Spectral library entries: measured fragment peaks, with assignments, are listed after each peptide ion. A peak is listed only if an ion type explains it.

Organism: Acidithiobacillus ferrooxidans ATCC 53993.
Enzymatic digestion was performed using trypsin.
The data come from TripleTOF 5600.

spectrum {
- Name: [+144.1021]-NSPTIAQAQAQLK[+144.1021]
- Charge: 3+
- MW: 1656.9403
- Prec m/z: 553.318
- [200.103, 15] = internal AQ
- [259.155, 32] = b1
- [291.219, 100] = y1
- [346.184, 46] = b2
- [404.300, 63] = y2
- [457.258, 20] = y7-NH3 2+
- [515.325, 27] = y3-NH3
- [526.272, 81] = b4-H2O
- [532.363, 27] = y3
- [544.277, 94] = b4
- [603.386, 45] = y4
- [639.358, 19] = b5-H2O
- [714.430, 23] = y5-NH3
- [728.397, 47] = b6
- [731.457, 25] = y5
}
Est. probability: 99%

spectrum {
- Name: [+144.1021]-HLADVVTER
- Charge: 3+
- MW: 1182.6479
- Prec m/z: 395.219
- [175.121, 31] = y1
- [203.105, 10] = y3 2+
- [254.174, 9] = a1
- [282.170, 39] = b1
- [287.135, 9] = y2-NH3
- [304.165, 16] = y2
- [388.188, 12] = y3-NH3
- [405.210, 66] = y3
- [466.284, 18] = b3
- [486.268, 5] = y4-H2O
- [487.258, 5] = y4-NH3
- [504.276, 51] = y4
- [581.316, 100] = b4
- [603.343, 11] = y5
- [680.383, 8] = b5
- [718.367, 8] = y6
}
Est. probability: 99%

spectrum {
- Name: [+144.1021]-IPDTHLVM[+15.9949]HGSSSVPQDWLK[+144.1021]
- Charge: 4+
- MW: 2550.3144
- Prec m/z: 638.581
- [110.072, 32] = immonium H
- [145.110, 58] = tag ion
- [159.092, 22] = immonium W
- [230.201, 19] = a1
- [258.194, 34] = b1
- [291.215, 100] = y1
- [404.298, 71] = y2
- [451.196, 25] = internal PDTH
- [470.269, 31] = b3
- [553.305, 15] = b4-H2O
- [571.321, 23] = b4
- [590.376, 50] = y3
- [663.346, 29] = internal PDTHLV
- [708.378, 17] = b5
- [816.436, 31] = y5-NH3
- [821.453, 14] = b6
- [920.517, 22] = b7
- [930.502, 15] = y6
- [1067.573, 17] = b8
- [1504.718, 14] = b13-H2O
}
Est. probability: 99%